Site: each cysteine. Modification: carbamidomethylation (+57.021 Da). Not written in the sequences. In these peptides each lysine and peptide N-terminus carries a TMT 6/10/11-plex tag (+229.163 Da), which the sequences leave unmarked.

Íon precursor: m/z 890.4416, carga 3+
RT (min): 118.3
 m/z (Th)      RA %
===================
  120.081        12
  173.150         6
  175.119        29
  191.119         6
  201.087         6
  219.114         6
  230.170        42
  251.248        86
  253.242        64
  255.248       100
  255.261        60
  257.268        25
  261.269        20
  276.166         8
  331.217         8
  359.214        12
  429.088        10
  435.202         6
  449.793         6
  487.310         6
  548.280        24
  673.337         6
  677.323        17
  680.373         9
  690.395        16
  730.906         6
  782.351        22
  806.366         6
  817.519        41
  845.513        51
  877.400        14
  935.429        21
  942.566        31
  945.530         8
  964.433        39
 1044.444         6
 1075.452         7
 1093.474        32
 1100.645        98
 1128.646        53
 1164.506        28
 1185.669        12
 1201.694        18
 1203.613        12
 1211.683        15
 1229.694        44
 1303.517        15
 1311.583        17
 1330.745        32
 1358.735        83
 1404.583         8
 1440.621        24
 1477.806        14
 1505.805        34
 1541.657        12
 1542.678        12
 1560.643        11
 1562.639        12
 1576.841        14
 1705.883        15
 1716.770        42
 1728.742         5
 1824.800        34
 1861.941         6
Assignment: EKEPWTEFAESAEEGNTTR [confident]
Mods: only the fixed ones
Calculated mass: 2668.3022 Da
Mass error: +0.3 ppm
Bonds covered: 15 of 18
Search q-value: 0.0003
Source protein: Beta-ureidopropionase (A0A3Q2FY25)
Location: 131-149
Species: Cyprinodon variegatus
Residues the ladder does not order: K2-E3, G15-T17
Peak assignments: y1 175.119, y2 276.166, y5 548.280, y6 677.323, y7 806.366, y8 877.400, y9 964.433, y10 1093.474, y11 1164.506, y12 1311.583, y13 1440.621, y16 1824.800, b1 359.214, b3 845.513, b4 942.566, b5 1128.646, b6 1229.694, b7 1358.735, b8 1505.805, b9 1576.841, b10 1705.883, b6-H2O 1211.683, a1 331.217, a3 817.519, a5 1100.645, a6 1201.694, a7 1330.745, a8 1477.806, int(FA-CO) 191.119, int(AE) 201.087, int(FA) 219.114, int(KE) 487.310, F immonium 120.081, whole tag 230.170

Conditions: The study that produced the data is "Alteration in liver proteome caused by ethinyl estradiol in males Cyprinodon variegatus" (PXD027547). This one is from Cyprinodon variegatus. Digestion protease: trypsin. Instrument used: LTQ Orbitrap Elite.